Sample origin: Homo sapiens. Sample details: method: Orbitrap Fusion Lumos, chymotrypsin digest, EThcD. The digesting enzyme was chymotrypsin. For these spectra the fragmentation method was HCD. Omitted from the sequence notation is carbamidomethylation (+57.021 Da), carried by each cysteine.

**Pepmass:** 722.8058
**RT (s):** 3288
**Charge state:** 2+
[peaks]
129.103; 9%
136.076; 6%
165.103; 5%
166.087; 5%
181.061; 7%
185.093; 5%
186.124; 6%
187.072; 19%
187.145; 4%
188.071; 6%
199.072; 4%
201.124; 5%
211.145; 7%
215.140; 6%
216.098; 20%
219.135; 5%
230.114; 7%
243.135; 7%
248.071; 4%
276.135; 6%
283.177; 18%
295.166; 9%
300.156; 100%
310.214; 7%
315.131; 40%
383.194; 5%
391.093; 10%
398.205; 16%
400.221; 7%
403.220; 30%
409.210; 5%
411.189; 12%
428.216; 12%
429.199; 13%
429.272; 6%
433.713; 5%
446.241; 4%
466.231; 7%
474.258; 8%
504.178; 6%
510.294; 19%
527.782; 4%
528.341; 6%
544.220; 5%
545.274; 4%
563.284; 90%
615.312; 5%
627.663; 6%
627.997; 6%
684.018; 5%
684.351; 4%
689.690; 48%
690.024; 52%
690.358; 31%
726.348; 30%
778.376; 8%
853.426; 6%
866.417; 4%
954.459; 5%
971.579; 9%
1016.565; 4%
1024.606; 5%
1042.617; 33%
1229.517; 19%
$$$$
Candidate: SQN[Deamidated]CDIYPGKDF, confident
Modified residues: deamidation on N3; Chemical formula: C62H89N15O23S; Calculated mass: 1443.5976 Da; Share of listed intensity explained: 29%; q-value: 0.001; Observed mass: 1443.597 Da; Order not shown by the fragments: S1-Q2, N3-C4, D5-I6, K10-D11
What each peak is:
  166.087 y1
  409.210 y3
  466.231 y4
  563.284 y5
  726.348 y6
  954.459 y8
  1229.517 y10
  216.098 b2
  545.274 y5-H2O
  199.072 b2-NH3
  283.177 int. PGK
  391.093 int. N[Deamidated]CD
  398.205 int. PGKD
  446.241 int. YPGK
  504.178 int. N[Deamidated]CDI
  136.076 immonium Y